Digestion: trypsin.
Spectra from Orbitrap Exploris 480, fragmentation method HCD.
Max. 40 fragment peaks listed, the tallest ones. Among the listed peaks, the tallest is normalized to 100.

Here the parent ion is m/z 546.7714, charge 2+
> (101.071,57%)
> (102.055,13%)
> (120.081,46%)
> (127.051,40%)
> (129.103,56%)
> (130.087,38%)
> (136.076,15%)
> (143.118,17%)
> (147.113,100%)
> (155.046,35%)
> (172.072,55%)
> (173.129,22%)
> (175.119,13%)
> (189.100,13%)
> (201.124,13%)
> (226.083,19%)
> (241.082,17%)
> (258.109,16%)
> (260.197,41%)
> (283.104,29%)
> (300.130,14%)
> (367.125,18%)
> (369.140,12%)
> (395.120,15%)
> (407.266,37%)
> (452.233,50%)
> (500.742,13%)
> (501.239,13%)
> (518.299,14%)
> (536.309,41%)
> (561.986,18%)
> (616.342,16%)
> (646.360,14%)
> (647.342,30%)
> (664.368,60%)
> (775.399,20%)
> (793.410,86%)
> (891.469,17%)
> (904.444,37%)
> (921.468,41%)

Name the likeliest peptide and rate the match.
GNQEQEFLK (prob. 0.99)

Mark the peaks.
  101.071 Imm-Q
  102.055 Imm-E
  120.081 Imm-F
  129.103 y1-H2O
  130.087 y1-NH3
  147.113 y1
  155.046 b2-NH3
  172.072 b2
  258.109 int QE
  260.197 y2
  283.104 b3-NH3
  300.130 b3
  407.266 y3
  452.233 y7-H2O++
  518.299 y4-H2O
  536.309 y4
  646.360 y5-H2O
  647.342 y5-NH3
  664.368 y5
  775.399 y6-H2O
  793.410 y6
  904.444 y7-NH3
  921.468 y7

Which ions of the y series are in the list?
y1, y2, y3, y4, y5, y6 and y7.